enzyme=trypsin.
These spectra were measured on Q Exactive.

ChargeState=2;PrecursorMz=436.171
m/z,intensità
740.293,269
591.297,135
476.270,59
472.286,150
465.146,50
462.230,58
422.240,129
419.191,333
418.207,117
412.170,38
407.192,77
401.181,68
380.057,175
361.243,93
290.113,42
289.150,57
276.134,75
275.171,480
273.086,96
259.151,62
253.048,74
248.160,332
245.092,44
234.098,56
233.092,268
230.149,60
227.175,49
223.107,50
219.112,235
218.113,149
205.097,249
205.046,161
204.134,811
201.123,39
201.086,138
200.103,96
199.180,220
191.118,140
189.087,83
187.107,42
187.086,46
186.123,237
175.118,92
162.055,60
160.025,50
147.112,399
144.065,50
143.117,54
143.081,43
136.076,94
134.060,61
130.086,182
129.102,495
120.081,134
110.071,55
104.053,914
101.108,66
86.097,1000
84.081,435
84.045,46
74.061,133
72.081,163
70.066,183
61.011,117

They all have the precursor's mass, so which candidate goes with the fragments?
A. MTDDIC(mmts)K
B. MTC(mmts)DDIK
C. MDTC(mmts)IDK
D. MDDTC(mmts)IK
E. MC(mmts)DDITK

E; MC(mmts)DDITK.

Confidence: almost certain
Marked peaks: {"Imm-L/I": 86.10, "Imm-M": 104.05, "y_1-H2O": 129.10, "Imm-K-NH3": 84.08, "y_1": 147.11, "y_2": 248.16, "y_6": 740.29, "y_1-NH3": 130.09, "C(mmts)DD internal": 380.06, "y_5": 591.30, "Imm-T": 74.06, "y_3": 361.24, "a_2": 253.05, "Imm-K": 101.11, "y_2-H2O": 230.15, "y_4": 476.27}